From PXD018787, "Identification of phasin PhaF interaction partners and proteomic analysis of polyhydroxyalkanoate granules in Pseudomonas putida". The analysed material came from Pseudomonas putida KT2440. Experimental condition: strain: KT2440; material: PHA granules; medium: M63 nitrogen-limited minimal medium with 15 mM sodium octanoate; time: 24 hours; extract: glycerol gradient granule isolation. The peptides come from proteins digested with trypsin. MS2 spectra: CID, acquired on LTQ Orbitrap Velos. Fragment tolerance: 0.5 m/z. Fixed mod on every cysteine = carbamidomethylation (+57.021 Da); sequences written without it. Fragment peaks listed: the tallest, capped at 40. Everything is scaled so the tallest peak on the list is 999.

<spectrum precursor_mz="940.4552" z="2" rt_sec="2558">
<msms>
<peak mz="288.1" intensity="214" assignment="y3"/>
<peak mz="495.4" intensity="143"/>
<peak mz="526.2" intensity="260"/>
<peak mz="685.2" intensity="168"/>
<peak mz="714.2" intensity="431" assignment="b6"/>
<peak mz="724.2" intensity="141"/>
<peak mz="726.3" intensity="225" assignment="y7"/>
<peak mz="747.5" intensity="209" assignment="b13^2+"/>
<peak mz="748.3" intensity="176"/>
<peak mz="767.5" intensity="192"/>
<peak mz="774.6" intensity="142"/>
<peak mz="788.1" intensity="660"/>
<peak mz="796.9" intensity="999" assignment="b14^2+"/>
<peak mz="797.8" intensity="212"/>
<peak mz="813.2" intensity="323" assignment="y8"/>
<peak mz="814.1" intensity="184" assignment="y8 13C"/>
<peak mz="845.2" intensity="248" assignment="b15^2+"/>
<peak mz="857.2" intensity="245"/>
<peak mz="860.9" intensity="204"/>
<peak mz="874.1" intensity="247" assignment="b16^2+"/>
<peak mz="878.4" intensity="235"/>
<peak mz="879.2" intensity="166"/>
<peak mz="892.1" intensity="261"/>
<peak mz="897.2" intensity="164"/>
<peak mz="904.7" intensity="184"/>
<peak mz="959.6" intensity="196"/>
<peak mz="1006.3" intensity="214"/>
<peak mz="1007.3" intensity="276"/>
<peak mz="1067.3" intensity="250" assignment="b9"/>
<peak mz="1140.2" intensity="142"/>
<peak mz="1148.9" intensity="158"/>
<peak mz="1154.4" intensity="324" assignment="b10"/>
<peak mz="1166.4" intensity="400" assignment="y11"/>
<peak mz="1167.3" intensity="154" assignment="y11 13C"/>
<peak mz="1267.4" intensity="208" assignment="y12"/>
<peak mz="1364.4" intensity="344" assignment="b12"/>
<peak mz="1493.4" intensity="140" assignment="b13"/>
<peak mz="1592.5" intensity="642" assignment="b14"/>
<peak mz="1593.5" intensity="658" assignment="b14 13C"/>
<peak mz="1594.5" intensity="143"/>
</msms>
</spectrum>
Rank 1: RQQAETPQQSPLEVPGN[+0.9840] (98%)
Monoisotopic mass: 1878.9072 Da
Intensity explained: 57%
Backbone bonds with an ion: 9 of 16
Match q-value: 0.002
Species: Pseudomonas putida
Observed mass: 1878.896 Da